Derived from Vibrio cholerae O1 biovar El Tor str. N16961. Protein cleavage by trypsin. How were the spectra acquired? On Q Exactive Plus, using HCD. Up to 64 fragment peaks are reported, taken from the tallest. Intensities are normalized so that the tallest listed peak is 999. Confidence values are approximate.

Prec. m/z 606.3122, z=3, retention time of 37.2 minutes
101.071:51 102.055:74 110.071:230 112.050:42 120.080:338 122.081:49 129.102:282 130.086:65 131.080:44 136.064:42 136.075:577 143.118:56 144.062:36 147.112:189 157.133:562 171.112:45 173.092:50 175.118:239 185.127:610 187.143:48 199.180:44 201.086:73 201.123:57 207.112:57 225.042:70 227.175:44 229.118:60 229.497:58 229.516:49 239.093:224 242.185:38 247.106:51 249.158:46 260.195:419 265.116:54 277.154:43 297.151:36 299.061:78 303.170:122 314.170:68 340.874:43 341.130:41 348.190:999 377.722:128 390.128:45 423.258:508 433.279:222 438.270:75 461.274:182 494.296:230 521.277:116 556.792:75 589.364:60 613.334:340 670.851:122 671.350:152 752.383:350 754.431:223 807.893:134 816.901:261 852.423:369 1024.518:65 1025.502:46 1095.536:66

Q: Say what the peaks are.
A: 175.118 is y1 +R, 754.431 is y5, 377.722 is y5(2+), 521.277 is y8(2+) +TAD, 556.792 is y9(2+) +A, 613.334 is y10(2+) +L, 670.851 is y11(2+) +D, 752.383 is y12(2+) +Y, 816.901 is y13(2+) +E, 852.423 is y14(2+) +A, 185.127 is b2 +LA, 314.170 is b3 +E, 1024.518 is y8-NH3, 807.893 is y13-H2O(2+), 157.133 is a2, 173.092 is internal AT, 201.086 is internal AE, 201.123 is internal DL-CO, 229.118 is internal DL, 249.158 is internal YL-CO, 277.154 is internal YL, 102.055 is imm E, 120.080 is imm F, 136.075 is imm Y, 671.350 is y11(2+)+i

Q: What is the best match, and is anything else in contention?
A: LAEYDLATADFYLRR (almost certain, 99%)

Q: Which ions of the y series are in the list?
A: y1, y5, y8, y9, y10, y11, y12, y13 and y14.

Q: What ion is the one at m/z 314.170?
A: You are looking at b3 at m/z 314.170, which corresponds to the first 3 residues (LAE), charge 1+.